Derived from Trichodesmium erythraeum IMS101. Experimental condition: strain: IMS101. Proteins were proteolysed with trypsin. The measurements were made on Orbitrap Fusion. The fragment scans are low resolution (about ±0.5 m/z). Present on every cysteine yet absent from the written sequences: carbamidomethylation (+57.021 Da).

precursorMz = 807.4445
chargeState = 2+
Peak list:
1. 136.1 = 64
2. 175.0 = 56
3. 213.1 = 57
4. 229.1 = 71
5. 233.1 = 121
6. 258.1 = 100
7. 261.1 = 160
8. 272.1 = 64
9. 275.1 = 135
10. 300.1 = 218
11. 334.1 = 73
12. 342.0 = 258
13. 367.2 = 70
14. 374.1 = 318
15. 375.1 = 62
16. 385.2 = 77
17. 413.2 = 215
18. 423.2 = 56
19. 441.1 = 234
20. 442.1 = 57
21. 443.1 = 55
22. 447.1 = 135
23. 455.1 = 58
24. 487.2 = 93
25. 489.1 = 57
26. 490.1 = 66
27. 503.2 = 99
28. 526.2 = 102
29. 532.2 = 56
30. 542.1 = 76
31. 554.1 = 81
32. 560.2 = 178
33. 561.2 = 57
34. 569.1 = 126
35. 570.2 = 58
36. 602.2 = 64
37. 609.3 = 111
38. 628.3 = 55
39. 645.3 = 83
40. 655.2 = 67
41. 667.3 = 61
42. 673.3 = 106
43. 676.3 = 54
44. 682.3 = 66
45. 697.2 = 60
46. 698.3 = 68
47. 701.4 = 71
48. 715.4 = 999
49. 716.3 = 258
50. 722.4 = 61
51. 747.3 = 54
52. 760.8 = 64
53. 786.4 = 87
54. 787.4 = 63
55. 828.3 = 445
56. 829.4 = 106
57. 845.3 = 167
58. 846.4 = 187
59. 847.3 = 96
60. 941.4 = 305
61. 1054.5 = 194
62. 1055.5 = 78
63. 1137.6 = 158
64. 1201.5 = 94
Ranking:
#1 ADLIM(+15.99)ILLPDEVQK (confident)
Molecular formula: C72H124N16O23S; Calculated mass: 1612.8746 Da; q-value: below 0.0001; Protein match: Ketol-acid reductoisomerase (NADP(+)) (ilvC, Q10WP7); Protein positions: 74-87; Taxon: Trichodesmium erythraeum; Measured neutral mass: 1612.874 Da
Fragment ions:
275.1 y2
374.1 y3
503.2 y4
715.4 y6
828.3 y7
941.4 y8
1054.5 y9
1201.5 y10
300.1 b3
413.2 b4
560.2 b5
673.3 b6
786.4 b7
258.1 y2-NH3
697.2 y6-H2O
698.3 y6-NH3
542.1 b5-H2O
655.2 b6-H2O
272.1 a3
385.2 a4
532.2 a5
645.3 a6
375.1 y3 isotope
561.2 b5 isotope
716.3 y6 isotope
829.4 y7 isotope
1055.5 y9 isotope